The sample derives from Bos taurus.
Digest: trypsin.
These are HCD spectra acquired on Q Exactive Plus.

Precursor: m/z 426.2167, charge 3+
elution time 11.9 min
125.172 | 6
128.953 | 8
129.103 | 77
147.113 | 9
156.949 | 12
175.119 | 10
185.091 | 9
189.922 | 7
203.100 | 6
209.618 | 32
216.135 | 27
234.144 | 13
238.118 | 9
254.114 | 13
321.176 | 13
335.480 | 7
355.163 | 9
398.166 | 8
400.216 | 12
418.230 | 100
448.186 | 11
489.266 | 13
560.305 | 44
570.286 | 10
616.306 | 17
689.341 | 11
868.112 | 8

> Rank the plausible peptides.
{"SKPSSTEAAPSSK": "firm"}

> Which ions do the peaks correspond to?
129.103 -> y1-18, 147.113 -> y1, 185.091 -> internal-PS, 209.618 -> y4(2+), 216.135 -> b2, 234.144 -> y2, 321.176 -> y3, 400.216 -> b4, 418.230 -> y4, 489.266 -> y5, 560.305 -> y6, 570.286 -> b6-18, 689.341 -> y7

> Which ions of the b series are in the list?
b2 and b4.

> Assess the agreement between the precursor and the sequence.
Using the theoretical m/z of 426.2175, one obtains an error of -1.9 ppm.

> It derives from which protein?
Brain acid soluble protein 1 (BASP1, P80724), residues 172 to 184.

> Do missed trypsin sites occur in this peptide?
Count: 0.